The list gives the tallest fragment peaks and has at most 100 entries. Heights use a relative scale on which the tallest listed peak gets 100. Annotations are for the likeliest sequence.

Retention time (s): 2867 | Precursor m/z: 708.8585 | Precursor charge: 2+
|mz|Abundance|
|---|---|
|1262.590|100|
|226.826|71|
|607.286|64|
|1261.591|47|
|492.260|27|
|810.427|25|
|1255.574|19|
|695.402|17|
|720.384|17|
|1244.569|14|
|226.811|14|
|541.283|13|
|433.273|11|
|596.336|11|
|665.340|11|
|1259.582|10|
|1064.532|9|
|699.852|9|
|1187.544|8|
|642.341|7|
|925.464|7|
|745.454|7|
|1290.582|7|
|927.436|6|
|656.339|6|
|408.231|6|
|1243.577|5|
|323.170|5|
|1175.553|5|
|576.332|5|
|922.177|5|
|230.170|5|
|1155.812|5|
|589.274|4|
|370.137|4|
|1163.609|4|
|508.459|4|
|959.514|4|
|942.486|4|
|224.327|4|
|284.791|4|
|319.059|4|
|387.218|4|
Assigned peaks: y(4) (492.260); y(5) (607.286); b(1) (433.273); b(2) (596.336); b(3) (695.402); b(4) (810.427); b(5) (925.464); b(6)^2 (541.283); b(8)^2 (656.339); y(5)-H2O (589.274); b(6)-NH3 (1064.532); b(7)-NH3 (1163.609); precursor-H2O^2 (699.852); int(RVM) (387.218)
First choice: [+304.2071]-QYVDDRVMS (99%)
Modified residues: a TMTpro tag on the N-terminus; Monoisotopic mass: 1415.7040 Da; Precursor mass error: -1.1 ppm; Cleavages seen: 7 of 8; Neutral mass: 1415.702 Da; Residues the ladder does not order: V7-M8

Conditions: The proteins were cleaved with trypsin. Instrument for these spectra: Orbitrap Fusion Lumos.